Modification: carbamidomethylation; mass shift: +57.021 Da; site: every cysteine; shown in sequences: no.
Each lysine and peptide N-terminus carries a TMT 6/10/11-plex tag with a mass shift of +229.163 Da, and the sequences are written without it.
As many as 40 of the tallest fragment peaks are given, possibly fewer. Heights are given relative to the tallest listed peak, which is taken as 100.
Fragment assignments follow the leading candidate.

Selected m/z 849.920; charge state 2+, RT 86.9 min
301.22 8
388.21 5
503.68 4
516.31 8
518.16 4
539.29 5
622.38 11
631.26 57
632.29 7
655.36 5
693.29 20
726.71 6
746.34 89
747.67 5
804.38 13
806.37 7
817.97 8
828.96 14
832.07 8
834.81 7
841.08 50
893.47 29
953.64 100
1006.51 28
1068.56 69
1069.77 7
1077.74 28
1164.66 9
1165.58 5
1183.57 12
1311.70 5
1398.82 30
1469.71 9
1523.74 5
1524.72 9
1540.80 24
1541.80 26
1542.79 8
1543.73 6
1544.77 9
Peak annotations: 622.38 [y5], 693.29 [y6 +A], 806.37 [y7 +I], 953.64 [y8 +F], 1068.56 [y9 +D], 1183.57 [y10 +D], 1311.70 [y11 +Q], 1398.82 [y12 +S], 301.22 [b1 +A], 388.21 [b2 +S], 516.31 [b3 +Q], 631.26 [b4 +D], 746.34 [b5 +D], 893.47 [b6 +F], 1006.51 [b7 +I], 1077.74 [b8 +A], 1164.66 [b9 +S], 1524.72 [b12 +CSL], 518.16 [y4-17], 841.08 [precursor-18^2+], 632.29 [b4 isotope]
Putative peptide: ASQDDFIASCSLR (very strong, 99%)
Formula: C68[13C]4H116N19[15N]O25S
Monoisotopic mass: 1697.8246 Da
Cleavages seen: 10 of 12
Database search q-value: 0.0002
From protein: Growth hormone-regulated TBC protein 1 (PAPYR_4765, A0ABQ8UJ36)
Position in protein: 267-279
Organism: Paratrimastix pyriformis
Neutral mass: 1697.825 Da

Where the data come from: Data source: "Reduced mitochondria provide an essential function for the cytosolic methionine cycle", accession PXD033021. The sample was sourced from Paratrimastix pyriformis. The sample: material: cells; tmt channels: differential centrifugation subcellular fractions (LOPIT). The proteins were cleaved with trypsin. Tandem mass spectra were obtained on Orbitrap Fusion by means of CID fragmentation. Fragment m/z values are accurate only to about 0.5.